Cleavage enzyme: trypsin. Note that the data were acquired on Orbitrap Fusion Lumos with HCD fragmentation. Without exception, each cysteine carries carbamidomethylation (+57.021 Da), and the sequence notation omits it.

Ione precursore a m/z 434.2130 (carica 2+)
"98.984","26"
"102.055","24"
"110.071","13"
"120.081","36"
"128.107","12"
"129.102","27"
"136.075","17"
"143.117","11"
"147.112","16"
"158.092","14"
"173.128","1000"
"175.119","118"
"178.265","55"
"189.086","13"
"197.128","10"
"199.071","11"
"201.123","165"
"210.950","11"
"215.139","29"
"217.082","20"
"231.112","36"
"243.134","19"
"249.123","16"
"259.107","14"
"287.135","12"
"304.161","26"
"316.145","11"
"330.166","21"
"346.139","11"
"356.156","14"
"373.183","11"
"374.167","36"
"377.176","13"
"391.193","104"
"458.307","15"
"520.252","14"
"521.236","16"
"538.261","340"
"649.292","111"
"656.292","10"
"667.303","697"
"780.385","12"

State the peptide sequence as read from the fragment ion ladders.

The 2+ precursor at m/z 434.2130 corresponds to a neutral mass of 866.411 Da.

y series from the C-terminal end, starting value H2O + H+ (19.018):
y1 175.119: +156.101 = R
y2 304.161: +129.042 = E
y3 391.193: +87.032 = S
y4 538.261: +147.068 = F
y5 667.303: +129.042 = E
y6 780.385: +113.082 = L/I
Delta (MH+ - last y): 87.03 = S

We read the b series from the N-terminus, starting from a proton (1.007):
b2 201.123: +200.116 = perhaps L/I + S, or T + V (order unknown)
b3 330.166: +129.043 = E

SLEFSER, calculated mass 866.413 Da, is the peptide that was matched. Caveat: nothing in these steps tells L from I.

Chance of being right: 99%
Explained peaks: 102.055 immonium E, 120.081 immonium F, 158.092 y1-NH3, 173.128 a2, 175.119 y1, 189.086 int. SE-CO, 199.071 int. SE-H2O, 201.123 b2, 215.139 int. LE-CO, 217.082 int. SE, 243.134 int. LE, 287.135 y2-NH3, 304.161 y2, 330.166 b3, 373.183 y3-H2O, 374.167 y3-NH3, 391.193 y3, 520.252 y4-H2O, 521.236 y4-NH3, 538.261 y4, 649.292 y5-H2O, 667.303 y5, 780.385 y6